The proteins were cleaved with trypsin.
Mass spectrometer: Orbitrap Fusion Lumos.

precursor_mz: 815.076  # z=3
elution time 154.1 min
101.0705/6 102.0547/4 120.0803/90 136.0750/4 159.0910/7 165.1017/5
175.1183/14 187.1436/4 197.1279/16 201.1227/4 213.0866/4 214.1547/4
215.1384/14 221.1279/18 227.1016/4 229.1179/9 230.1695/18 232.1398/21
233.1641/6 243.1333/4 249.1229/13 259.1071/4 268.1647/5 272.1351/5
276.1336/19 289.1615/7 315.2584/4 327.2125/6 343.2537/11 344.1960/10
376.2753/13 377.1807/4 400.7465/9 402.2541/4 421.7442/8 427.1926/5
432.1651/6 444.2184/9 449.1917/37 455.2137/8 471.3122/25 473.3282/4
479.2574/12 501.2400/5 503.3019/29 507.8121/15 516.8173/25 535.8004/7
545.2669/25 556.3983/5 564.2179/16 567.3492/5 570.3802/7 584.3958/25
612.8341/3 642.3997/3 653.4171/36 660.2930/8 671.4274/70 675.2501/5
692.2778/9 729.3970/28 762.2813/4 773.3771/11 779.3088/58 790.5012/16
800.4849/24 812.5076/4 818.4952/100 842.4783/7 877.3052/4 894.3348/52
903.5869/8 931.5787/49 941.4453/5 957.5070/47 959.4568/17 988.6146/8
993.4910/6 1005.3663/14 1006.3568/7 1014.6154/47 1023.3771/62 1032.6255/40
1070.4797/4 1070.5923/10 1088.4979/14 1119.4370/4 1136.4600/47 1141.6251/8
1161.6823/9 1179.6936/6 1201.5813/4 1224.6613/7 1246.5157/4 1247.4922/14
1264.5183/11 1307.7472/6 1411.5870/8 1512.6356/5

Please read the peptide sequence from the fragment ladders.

Neutral precursor mass: 2442.206 Da, from m/z 815.076 at charge 3+.

Start at 19.018 (water plus a proton) and follow the y series from the C-terminus:
y1 175.1183: +156.1005 = R
y2 289.1615: +114.0432 = N
y3 449.1917: +160.0302 = C(+57.02)
y4 564.2179: +115.0262 = D
y5 692.2778: +128.0599 = Q
y6 779.3088: +87.0310 = S
y7 894.3348: +115.0260 = D
y8 1023.3771: +129.0423 = E
y9 1136.4600: +113.0829 = L/I
y10 1264.5183: +128.0583 = Q
y11 1411.5870: +147.0687 = F
y12 1512.6356: +101.0486 = T
The last y ion falls 930.58 short of MH+, which corresponds to a gap that this step does not resolve

b ladder as read from the N-terminus, with a proton (1.007) as the base:
b1 343.2537: +342.2464 = L/I with the terminal +229.16
b2 471.3122: +128.0585 = Q
b3 584.3958: +113.0836 = L/I
b4 671.4274: +87.0316 = S
b5 818.4952: +147.0678 = F
b6 931.5787: +113.0835 = L/I
b7 1032.6255: +101.0468 = T
b8 1179.6936: +147.0681 = F
b9 1307.7472: +128.0536 = Q

The matched peptide is [TMT6plex]-LQLSFITFQLEDSQDC[Carbamidomethyl]NR, calculated mass 2442.205 Da. The ladders do not distinguish L from I.

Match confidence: 99%
Ions assigned:
- immonium Q, 101.0705
- immonium E, 102.0547
- immonium F, 120.0803
- y1, 175.1183
- IT-CO internal, 187.1436
- IT-H2O internal, 197.1279
- LS internal, 201.1227
- IT internal, 215.1384
- TF-CO internal, 221.1279
- intact tag, 230.1695
- LE internal, 243.1333
- TF internal, 249.1229
- y2-NH3, 272.1351
- FQ internal, 276.1336
- y2, 289.1615
- a1, 315.2584
- b1, 343.2537
- TFQ internal, 377.1807
- y3-NH3, 432.1651
- y3, 449.1917
- b2, 471.3122
- a3, 556.3983
- y4, 564.2179
- b3, 584.3958
- b4-H2O, 653.4171
- b4, 671.4274
- y5-NH3, 675.2501
- y5, 692.2778
- y6-NH3, 762.2813
- y6, 779.3088
- a5, 790.5012
- b5-H2O, 800.4849
- b5, 818.4952
- y7-NH3, 877.3052
- y7, 894.3348
- a6, 903.5869
- b6, 931.5787
- y8-H2O, 1005.3663
- y8-NH3, 1006.3568
- b7-H2O, 1014.6154
- y8, 1023.3771
- b7, 1032.6255
- y9-NH3, 1119.4370
- y9, 1136.4600
- b8-H2O, 1161.6823
- b8, 1179.6936
- y10-H2O, 1246.5157
- y10-NH3, 1247.4922
- y10, 1264.5183
- b9, 1307.7472
- y11, 1411.5870
- y12, 1512.6356